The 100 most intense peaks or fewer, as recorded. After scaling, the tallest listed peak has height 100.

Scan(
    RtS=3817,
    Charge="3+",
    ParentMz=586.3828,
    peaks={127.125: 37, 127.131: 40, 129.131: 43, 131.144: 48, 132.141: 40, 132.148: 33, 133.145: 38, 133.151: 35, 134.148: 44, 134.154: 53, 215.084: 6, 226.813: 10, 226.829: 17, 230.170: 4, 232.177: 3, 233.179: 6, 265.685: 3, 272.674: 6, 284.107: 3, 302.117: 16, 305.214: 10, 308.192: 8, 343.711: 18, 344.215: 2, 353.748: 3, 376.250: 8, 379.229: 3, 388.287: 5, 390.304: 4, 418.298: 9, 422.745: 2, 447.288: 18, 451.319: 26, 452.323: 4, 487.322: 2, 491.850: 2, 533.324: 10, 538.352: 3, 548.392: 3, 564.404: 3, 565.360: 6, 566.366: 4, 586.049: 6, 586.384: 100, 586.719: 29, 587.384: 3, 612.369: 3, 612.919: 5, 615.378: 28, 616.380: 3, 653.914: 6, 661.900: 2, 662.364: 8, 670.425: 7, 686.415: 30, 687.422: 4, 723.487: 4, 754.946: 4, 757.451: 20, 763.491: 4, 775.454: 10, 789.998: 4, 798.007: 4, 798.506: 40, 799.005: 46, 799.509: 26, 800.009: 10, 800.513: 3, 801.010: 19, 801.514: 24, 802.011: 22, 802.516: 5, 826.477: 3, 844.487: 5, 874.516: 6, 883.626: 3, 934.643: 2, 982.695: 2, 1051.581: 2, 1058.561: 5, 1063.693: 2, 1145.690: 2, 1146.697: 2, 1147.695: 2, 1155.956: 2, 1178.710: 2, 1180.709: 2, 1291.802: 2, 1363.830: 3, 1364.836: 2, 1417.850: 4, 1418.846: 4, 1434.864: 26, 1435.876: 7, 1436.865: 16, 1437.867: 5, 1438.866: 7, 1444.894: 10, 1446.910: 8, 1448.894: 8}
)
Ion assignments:
* 451.319 = y1 +K(tmtpro)
* 883.626 = y2 +K(tmtpro)
* 982.695 = y3 +V
* 491.850 = y3++
* 548.392 = y4++ +I
* 612.919 = y5++ +E
* 670.425 = y6++ +D
* 447.288 = y6+++
* 418.298 = b1 +(tmtpro)-I
* 533.324 = b2 +D
* 662.364 = b3 +E
* 775.454 = b4 +I
* 874.516 = b5 +V
* 653.914 = b6++ +K(tmtpro)
* 661.900 = y6-NH3++
* 757.451 = b4-H2O
* 390.304 = a1
* 586.384 = prec+++
* 305.214 = cleaved tag
* 127.125 = reporter ion
* 127.131 = reporter ion
* 129.131 = reporter ion
* 131.144 = reporter ion
* 132.141 = reporter ion
* 132.148 = reporter ion
* 133.145 = reporter ion
* 133.151 = reporter ion
* 134.148 = reporter ion
* 134.154 = reporter ion
* 452.323 = y1 M+1
* 586.719 = prec+++ M+1
Call: (tmtpro)-IDEIVK(tmtpro)K(tmtpro) (high, 99%)
Chemical formula: C62[13C]21H144N12[15N]6O21; Calculated monoisotopic mass: 1756.1280 Da; Precursor mass error: -0.8 ppm; Matched intensity: 55%; Backbone bonds with an ion: 6 of 6; Source protein: Type I restriction enzyme endonuclease subunit (hsdR, Q6MH63); Taxon: Bdellovibrio bacteriovorus; Measured neutral mass: 1756.127 Da; Stretches of unproven order: none

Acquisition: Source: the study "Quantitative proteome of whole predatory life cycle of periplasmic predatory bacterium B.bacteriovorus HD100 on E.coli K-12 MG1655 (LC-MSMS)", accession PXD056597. Sample origin: Bdellovibrio bacteriovorus HD100. The proteins were cleaved with trypsin. Run on Orbitrap Fusion Lumos.